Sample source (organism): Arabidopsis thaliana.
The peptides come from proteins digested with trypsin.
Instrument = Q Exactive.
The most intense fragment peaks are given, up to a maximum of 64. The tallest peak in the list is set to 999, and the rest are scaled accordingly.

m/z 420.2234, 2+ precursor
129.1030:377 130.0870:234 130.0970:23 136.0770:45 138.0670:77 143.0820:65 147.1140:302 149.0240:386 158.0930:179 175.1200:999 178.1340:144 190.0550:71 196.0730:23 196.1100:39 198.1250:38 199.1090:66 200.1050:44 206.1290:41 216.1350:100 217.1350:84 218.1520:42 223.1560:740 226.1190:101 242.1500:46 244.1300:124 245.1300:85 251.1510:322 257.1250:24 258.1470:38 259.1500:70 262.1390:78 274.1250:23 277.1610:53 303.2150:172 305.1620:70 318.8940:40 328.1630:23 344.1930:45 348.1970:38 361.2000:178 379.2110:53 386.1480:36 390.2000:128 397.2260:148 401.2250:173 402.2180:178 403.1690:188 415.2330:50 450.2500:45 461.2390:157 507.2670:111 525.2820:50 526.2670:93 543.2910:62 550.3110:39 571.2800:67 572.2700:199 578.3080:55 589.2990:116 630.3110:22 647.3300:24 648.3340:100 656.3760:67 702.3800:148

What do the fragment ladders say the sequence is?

From precursor m/z 420.2234 and charge 2+, the neutral mass comes to 838.432 Da.

Stepping through the y ions from the C-terminus, beginning from water plus a proton (19.018):
y1 147.1140: +128.0962 = K
y2 262.1390: +115.0250 = maybe D
y? 390.2000: +128.0610 = a mass that would fit Q, or A + G
y? 461.2390: +71.0390 = A
y? 589.2990: +128.0600 = Q
y? 702.3800: +113.0810 = L/I
Last y ion to MH+: 137.06 = H

b ladder as read from the N-terminus, with a proton (1.007) as the base:
b2 251.1510: +250.1437 = a mass that would fit H + L/I
b3 379.2110: +128.0600 = Q
b4 450.2500: +71.0390 = A
b5 507.2670: +57.0170 = G
b6 578.3080: +71.0410 = A
End of the b ladder to MH+ - H2O: 243.12 = a mass that would fit D + K, or R + S

From these steps alone: HLQAGA{115.0250}K. Leu and Ile weigh the same, so both are written L.

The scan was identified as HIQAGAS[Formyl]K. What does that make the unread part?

S[Formyl] weighs 115.027, for the gap of 115.0250.
Peptide mass: 838.430 Da (calculated).

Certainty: 0.90
Peaks accounted for: a2 223.16; y1-H2O 129.10; b2 251.15; y1 147.11; y1-NH3 130.09; y6-NH3 572.27; b3-H2O 361.20; y5 461.24; y7 702.38; y4 390.20; y2-H2O 244.13; y6 589.30; b5 507.27; b5-H2O(2+) 245.13; y2 262.14; y6-H2O 571.28; b6 578.31; b3 379.21; b4 450.25; int(AGA) 200.11; a6 550.31; int(QAG) 257.13; int(QAGA) 328.16